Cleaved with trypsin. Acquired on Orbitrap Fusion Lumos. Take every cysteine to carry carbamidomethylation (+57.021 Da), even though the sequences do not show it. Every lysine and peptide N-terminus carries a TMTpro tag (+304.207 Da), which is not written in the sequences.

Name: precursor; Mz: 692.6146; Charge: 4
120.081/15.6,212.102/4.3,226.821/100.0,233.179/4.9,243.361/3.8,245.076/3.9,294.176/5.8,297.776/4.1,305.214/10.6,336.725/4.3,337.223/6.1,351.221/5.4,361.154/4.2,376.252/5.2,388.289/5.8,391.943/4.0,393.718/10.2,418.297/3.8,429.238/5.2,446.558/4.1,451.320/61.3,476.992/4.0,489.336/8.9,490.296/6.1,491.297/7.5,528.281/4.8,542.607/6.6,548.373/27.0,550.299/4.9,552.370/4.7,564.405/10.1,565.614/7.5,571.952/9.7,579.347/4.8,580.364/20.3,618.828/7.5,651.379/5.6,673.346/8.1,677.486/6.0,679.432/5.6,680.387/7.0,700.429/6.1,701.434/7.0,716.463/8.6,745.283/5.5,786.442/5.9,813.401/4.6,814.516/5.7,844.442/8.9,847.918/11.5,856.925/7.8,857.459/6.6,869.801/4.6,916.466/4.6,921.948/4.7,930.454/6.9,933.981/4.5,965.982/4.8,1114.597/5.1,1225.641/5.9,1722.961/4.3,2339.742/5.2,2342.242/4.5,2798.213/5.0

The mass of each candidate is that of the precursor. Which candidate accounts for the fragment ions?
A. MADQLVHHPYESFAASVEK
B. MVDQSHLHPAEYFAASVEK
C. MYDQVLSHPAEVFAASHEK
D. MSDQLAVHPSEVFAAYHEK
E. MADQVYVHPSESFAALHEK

A - MADQLVHHPYESFAASVEK.

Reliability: 99%
Interpreted peaks: 120.081 -> imm(F); 305.214 -> tag ion; 451.320 -> y1; 542.607 -> b11^3; 550.299 -> b7^2; 580.364 -> y2; 618.828 -> b8^2; 679.432 -> y3; 813.401 -> b11^2; 847.918 -> b12-H2O^2; 856.925 -> b12^2; 921.948 -> b13-NH3^2; 930.454 -> b13^2; 965.982 -> b14^2